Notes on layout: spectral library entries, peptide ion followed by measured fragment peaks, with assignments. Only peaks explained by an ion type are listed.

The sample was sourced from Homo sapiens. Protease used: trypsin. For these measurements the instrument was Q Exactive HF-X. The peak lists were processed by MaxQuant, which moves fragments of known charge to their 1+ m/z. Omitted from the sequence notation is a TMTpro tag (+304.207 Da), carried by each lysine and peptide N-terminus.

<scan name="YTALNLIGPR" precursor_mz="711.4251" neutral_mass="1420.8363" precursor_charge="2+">
<moz>112.087 136.076 158.093 175.119 255.145 272.172 299.171 305.214 312.167 329.193 341.219 400.220 412.256 425.251 440.283 442.277 468.278 555.361 569.327 640.363 652.376 669.404 753.447 782.490 853.525 867.490 954.574 980.574 1421.843</moz>
<rel_int>114 100 137 411 319 203 103 355 589 335 134 117 86 110 201 234 332 199 227 396 175 144 390 103 229 794 459 333 999</rel_int>
<assignment>"imm(R-NH3)" "imm(Y)" "y1-NH3" "y1" "y2-NH3" "y2" "int(ALN)" "tag ion" "y3-NH3" "y3" "int(LNL)" "int(TALN)" "int(ALNL)" "y4-NH3" "a1" "y4" "b1" "y5" "b2" "b3" "y6-NH3" "y6" "b4" "y7" "y8" "b5" "y9" "b6" "precursor"</assignment>
</scan>
Estimated confidence: 0.99

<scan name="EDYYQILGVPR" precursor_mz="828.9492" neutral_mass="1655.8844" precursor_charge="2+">
<moz>136.076 175.119 255.146 272.173 305.214 406.262 428.262 434.257 541.346 549.285 654.431 712.349 820.445 875.413 1003.471 1116.555 1229.635 1286.666</moz>
<rel_int>863 370 619 688 579 151 292 307 227 543 161 438 109 317 999 341 157 176</rel_int>
<assignment>"imm(Y)" "y1" "y2-NH3" "y2" "tag ion" "a1" "y4" "b1" "y5" "b2" "y6" "b3" "precursor-NH3++" "b4" "b5" "b6" "b7" "b8"</assignment>
</scan>
Estimated confidence: 0.99